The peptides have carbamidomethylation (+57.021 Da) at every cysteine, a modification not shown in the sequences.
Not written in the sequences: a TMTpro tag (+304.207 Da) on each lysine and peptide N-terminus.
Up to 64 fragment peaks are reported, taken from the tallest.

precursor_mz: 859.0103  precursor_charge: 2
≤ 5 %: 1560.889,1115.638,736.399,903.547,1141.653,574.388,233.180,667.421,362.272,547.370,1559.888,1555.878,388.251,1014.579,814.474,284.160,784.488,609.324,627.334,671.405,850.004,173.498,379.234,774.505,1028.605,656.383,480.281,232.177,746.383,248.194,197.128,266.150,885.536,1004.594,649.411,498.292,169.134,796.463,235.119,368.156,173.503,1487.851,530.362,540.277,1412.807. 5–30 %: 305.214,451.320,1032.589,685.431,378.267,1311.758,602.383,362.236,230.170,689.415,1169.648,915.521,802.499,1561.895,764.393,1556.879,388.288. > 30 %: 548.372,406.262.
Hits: {"TPVSITEHPK": 0.99}
Formula: C65[13C]14H131N15[15N]4O22; Theoretical neutral mass: 1716.0067 Da; Precursor error: -0.4 ppm; Backbone bonds with an ion: 8 of 9; Order not shown by the fragments: P2-V3
Explained peaks: 451.320 y1; 548.372 y2; 685.431 y3; 814.474 y4; 915.521 y5; 1028.605 y6; 1115.638 y7; 1311.758 y9; 656.383 y9++; 406.262 b1; 602.383 b3; 689.415 b4; 802.499 b5; 903.547 b6; 1032.589 b7; 1169.648 b8; 530.362 y2-H2O; 667.421 y3-H2O; 796.463 y4-H2O; 671.405 b4-H2O; 784.488 b5-H2O; 885.536 b6-H2O; 1014.579 b7-H2O; 378.267 a1; 574.388 a3; 774.505 a5; 1004.594 a7; 1141.653 a8; 850.004 parent-H2O++; 169.134 int. PV-CO; 197.128 int. PV; 235.119 int. HP; 266.150 int. PVS-H2O; 284.160 int. PVS; 368.156 int. TEH; 498.292 int. PVSIT; 627.334 int. PVSITE; 305.214 tag ion

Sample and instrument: Source organism: Rattus norvegicus. Experimental condition: material: whole brain. The protease used was trypsin. Data were collected with HCD fragmentation on Orbitrap Fusion.